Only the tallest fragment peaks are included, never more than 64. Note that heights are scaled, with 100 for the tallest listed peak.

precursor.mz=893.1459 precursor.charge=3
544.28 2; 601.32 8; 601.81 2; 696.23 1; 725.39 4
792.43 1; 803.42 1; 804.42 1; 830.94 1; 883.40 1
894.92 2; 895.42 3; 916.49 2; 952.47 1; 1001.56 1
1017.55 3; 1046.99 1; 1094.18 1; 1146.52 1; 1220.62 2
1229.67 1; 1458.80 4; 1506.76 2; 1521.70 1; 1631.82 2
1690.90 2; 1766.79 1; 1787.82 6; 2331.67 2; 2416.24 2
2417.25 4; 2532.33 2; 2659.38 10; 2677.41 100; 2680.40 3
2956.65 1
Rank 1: FLEQQNKVLETKW[Oxidation]TLLQEQGTK
Estimated probability: 40%
Not ruled out: anything else, 60%
Peak annotations: y5-H2O at 544.28, y10-H2O++ at 601.32, y10-NH3++ at 601.81, y7 at 803.42, b13++ at 830.94, y8 at 916.49, y9 at 1017.55, b10 at 1229.67, b12 at 1458.80, y14 at 1690.90, y20 at 2417.25, prec at 2677.41

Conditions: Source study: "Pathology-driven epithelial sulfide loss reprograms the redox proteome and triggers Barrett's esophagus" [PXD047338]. Sample: Homo sapiens. Digested with trypsin. Mass spectrometer used: timsTOF Pro 2.